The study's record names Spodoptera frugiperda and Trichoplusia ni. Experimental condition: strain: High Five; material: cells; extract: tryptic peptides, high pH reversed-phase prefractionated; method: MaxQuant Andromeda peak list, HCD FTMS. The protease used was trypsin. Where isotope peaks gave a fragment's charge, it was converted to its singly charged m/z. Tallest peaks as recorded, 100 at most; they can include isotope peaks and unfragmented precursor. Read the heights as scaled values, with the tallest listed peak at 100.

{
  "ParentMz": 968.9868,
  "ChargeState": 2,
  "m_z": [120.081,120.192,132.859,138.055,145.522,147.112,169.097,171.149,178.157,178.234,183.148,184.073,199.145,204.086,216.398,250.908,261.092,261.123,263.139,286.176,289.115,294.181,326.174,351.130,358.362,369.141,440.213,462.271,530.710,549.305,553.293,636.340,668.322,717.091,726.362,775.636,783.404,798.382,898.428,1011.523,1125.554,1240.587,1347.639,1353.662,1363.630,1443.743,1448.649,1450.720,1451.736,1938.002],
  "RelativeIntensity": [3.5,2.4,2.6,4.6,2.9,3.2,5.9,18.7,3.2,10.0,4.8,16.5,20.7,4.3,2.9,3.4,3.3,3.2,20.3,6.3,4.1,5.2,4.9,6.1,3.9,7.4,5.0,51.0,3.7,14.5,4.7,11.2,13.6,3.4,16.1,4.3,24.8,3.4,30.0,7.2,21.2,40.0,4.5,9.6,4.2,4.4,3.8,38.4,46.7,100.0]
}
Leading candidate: VVSSNPLDNLDFSSPAFK [0.99]
Modifications: none
Monoisotopic mass: 1935.9578 Da
Precursor mass error: +0.6 ppm
Explained intensity: 60%
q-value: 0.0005
Fragment annotation:
imm(F): 120.08
y1: 147.11
PA internal: 169.10
a2: 171.15
b2: 199.15
b3: 286.18
SSN internal: 289.12
y2: 294.18
PLD internal: 326.17
NPLD internal: 440.21
y4: 462.27
y5: 549.31
y6: 636.34
y12-H2O++: 668.32
y7: 783.40
y8: 898.43
y9: 1011.52
y10: 1125.55
y11: 1240.59
y12: 1353.66
y13: 1450.72
y13 isotope: 1451.74